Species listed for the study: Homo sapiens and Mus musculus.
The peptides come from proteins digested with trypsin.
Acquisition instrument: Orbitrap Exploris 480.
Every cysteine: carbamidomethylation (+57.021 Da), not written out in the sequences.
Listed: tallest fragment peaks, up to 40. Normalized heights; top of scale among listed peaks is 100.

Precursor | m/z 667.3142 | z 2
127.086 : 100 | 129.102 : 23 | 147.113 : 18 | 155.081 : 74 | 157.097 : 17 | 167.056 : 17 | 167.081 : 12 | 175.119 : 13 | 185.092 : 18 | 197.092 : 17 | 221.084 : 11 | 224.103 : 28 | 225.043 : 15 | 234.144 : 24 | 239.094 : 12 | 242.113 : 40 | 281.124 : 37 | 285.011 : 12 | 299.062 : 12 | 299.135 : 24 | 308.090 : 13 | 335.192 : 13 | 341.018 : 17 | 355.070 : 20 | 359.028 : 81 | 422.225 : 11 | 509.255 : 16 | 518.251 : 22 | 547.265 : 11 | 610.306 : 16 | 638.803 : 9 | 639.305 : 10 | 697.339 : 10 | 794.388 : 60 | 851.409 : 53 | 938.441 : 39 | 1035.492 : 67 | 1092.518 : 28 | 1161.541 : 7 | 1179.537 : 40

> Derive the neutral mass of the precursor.
By the relation M = (m/z − 1.00728) × 2, M is 1332.614 Da.

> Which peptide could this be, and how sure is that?
1. GPSGPSGPSTSSTSK: high

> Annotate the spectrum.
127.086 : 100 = a2 | 129.102 : 23 = y1-H2O | 147.113 : 18 = y1 | 155.081 : 74 = b2 | 157.097 : 17 = internal PS-CO | 167.056 : 17 = n/a | 167.081 : 12 = internal PS-H2O | 175.119 : 13 = n/a | 185.092 : 18 = internal PS | 197.092 : 17 = n/a | 221.084 : 11 = n/a | 224.103 : 28 = b3-H2O | 225.043 : 15 = n/a | 234.144 : 24 = y2 | 239.094 : 12 = n/a | 242.113 : 40 = b3 | 281.124 : 37 = b4-H2O | 285.011 : 12 = n/a | 299.062 : 12 = n/a | 299.135 : 24 = b4 | 308.090 : 13 = n/a | 335.192 : 13 = y3 | 341.018 : 17 = n/a | 355.070 : 20 = n/a | 359.028 : 81 = n/a | 422.225 : 11 = y4 | 509.255 : 16 = y5 | 518.251 : 22 = y11++ | 547.265 : 11 = n/a | 610.306 : 16 = y6 | 638.803 : 9 = y14++ | 639.305 : 10 = y14++ isotope | 697.339 : 10 = y7 | 794.388 : 60 = y8 | 851.409 : 53 = y9 | 938.441 : 39 = y10 | 1035.492 : 67 = y11 | 1092.518 : 28 = y12 | 1161.541 : 7 = y13-H2O | 1179.537 : 40 = y13

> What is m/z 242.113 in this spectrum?
mz=242.113; ion=b3; description=the first 3 residues (GPS), charge 1+